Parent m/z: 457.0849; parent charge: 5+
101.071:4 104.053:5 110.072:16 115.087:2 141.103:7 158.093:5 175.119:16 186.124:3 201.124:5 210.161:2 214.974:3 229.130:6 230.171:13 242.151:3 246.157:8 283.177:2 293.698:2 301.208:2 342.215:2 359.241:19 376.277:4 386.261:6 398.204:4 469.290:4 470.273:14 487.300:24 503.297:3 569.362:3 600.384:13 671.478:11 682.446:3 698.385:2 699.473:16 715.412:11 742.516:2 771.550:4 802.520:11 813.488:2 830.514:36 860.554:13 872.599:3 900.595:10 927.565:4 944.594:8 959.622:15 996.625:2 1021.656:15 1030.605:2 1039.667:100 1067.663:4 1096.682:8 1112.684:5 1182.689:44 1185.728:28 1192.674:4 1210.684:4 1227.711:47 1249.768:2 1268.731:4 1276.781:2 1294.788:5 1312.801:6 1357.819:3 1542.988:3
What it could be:
1) (+229.16)-AIK(+229.16)ELGDHVTNLRK(+229.16) | confident
Elemental formula: C93[13C]12H180N25[15N]3O27 | Monoisotopic mass: 2280.3886 Da | Error: -0.2 ppm | Bonds covered: 8 of 13 | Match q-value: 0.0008 | Protein match: Ferritin heavy chain (FTH1, P02794)
Fragment assignments: imm. H = 110.072; cleaved tag = 230.171; b1 = 301.208; y1 = 376.277; b3 = 771.550; y5 = 860.554; a4 = 872.599; b4 = 900.595; y6 = 959.622; y7 = 1096.682; b7 = 1185.728; y9 = 1268.731

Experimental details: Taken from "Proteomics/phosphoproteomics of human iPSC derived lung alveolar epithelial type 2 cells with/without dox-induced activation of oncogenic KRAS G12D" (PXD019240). Sample: Homo sapiens. Sample details: strain: iPSC line with NKX2-1 GFP and SFTPC tdTomato reporters; material: iPSC-derived alveolar epithelial type 2 cells; genotype: doxycycline-inducible KRAS G12D in AAVS1; extract: whole proteome; tmt mix: doxycycline vs vehicle. Digested with trypsin. The mass spectrometer used for acquisition was Q Exactive HF-X. Fragment m/z values are singly charged equivalents where a charge could be assigned, and as recorded otherwise.